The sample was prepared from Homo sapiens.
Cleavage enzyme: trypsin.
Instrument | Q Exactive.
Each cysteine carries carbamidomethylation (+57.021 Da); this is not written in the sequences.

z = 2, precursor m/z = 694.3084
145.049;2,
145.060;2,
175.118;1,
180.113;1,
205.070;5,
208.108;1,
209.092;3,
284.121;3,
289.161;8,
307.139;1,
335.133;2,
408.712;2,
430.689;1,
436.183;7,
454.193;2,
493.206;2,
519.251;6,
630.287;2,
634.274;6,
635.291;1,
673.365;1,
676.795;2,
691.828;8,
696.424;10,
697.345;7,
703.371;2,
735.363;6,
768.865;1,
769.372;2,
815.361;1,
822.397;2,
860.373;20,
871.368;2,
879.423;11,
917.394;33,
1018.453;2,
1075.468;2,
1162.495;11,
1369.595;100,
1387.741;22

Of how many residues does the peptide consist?
It contains 14 residues.

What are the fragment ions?
mz,ion
175.118,y(1)
289.161,y(3)
519.251,y(5)
634.274,y(6)
860.373,y(8)
430.689,y(8)^2+
917.394,y(9)
1018.453,y(10)
1075.468,y(11)
1162.495,y(12)
208.108,b(2)-H2O
209.092,b(2)-NH3
454.193,b(5)-NH3
284.121,internal GPE

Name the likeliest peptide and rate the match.
- QPSGTGPEDTEGGR [confident]